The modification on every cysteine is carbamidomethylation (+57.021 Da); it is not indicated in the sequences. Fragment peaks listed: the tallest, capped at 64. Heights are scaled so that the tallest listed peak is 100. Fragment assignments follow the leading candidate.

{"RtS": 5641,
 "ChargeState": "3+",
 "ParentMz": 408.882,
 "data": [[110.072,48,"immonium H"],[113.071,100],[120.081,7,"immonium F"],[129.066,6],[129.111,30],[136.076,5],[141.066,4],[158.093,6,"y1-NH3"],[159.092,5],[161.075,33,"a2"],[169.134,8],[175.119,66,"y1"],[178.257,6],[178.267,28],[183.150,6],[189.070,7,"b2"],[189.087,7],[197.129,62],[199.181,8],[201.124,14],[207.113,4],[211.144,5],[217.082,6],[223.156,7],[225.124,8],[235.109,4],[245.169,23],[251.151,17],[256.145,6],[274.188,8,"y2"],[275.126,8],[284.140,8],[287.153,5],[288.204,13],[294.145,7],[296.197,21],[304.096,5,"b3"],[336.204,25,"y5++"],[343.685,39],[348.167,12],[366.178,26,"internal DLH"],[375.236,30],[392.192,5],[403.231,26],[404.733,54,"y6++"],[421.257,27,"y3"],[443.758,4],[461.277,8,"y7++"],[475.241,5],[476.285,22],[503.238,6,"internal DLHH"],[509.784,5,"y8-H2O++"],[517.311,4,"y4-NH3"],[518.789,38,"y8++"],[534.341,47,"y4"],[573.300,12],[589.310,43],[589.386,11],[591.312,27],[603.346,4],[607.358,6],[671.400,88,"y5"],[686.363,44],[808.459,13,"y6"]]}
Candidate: GMDLHHLFVR (very high)
PTMs: none | Molecular formula: C55H85N17O13S | Monoisotopic mass: 1223.6233 Da | Bond coverage: 8 of 9 | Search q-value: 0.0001 | From protein: Probable acetyltransferase protein (RHE_CH01217, Q2KAW4) | Residues whose order the peaks leave open: G1-M2

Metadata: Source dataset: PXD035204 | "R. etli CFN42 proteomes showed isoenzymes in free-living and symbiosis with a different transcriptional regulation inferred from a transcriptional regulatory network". The sample analysed here came from Rhizobium etli CFN 42. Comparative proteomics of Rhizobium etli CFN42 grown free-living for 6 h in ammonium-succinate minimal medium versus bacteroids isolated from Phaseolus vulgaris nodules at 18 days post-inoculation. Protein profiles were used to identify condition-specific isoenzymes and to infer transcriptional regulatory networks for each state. The sample: strain: CFN42; material: free-living cells; setting: free-living culture; time: 6 h growth; medium: minimal medium with ammonium chloride and succinate. The proteins were cleaved with trypsin. Instrument: LTQ (fragmentation by HCD).